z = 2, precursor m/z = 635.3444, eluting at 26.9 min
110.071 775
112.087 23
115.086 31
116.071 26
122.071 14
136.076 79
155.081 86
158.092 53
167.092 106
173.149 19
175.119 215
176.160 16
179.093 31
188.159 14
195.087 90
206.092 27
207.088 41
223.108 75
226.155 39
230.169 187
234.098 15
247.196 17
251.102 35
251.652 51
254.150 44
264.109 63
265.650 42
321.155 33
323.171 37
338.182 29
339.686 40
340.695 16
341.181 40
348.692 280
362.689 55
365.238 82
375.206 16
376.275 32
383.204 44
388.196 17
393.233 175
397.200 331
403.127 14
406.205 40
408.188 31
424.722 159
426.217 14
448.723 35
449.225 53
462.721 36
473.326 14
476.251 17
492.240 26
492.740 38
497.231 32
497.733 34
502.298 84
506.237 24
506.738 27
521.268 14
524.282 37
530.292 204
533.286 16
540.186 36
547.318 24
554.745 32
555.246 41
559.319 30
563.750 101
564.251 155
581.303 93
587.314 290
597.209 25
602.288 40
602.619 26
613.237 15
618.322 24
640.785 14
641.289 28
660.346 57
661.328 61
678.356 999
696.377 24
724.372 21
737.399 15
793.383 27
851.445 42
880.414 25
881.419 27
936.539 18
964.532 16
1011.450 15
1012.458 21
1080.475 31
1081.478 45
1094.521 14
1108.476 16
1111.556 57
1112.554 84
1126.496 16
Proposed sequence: SYK[+229.1629]ENIMR 0.60; alternatively something unlisted 0.40
Measured neutral mass: 1268.674 Da
Ion assignments: 175.119 y1, 533.286 y4, 251.102 b2, 737.399 b4, 851.445 b5, 964.532 b6, 158.092 y1-NH3, 223.108 a2, 936.539 a6, 112.087 immonium R-NH3, 136.076 immonium Y, 230.169 cleaved tag

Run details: The sample was sourced from Mus musculus. Recorded for this sample: strain: C57BL/6N; sex: male and female mixed in TMT set. Enzyme: trypsin. Instrument: Orbitrap Exploris 240 (fragmentation by HCD).